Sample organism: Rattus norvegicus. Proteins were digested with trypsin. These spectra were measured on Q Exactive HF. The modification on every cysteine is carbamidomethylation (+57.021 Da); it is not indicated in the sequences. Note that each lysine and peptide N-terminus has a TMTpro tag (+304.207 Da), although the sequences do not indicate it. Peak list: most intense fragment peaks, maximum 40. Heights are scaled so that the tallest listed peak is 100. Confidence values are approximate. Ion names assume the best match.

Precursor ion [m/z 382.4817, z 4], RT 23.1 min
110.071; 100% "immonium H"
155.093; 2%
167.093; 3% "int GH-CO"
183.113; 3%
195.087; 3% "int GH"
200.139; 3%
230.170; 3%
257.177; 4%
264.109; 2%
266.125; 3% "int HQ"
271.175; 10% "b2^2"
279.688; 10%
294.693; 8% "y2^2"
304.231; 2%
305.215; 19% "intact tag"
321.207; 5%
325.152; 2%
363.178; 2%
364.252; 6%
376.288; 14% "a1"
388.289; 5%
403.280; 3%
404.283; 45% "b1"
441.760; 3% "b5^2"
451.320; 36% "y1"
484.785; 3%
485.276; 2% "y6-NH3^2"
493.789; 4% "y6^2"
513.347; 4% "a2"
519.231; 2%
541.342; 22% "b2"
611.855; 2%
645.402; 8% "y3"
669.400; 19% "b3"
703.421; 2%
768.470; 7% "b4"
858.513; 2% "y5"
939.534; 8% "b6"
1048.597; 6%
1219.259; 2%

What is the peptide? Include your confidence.
* VHQVNGHK: secure, 99%

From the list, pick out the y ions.
y1, y2, y3, y5 and y6.

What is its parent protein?
Protein kinase C epsilon type (Prkce, P09216), residues 164 to 171 (other genes whose proteins hold it: 1).

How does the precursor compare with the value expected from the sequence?
From the calculated m/z, 382.4816, an error of +0.2 ppm follows.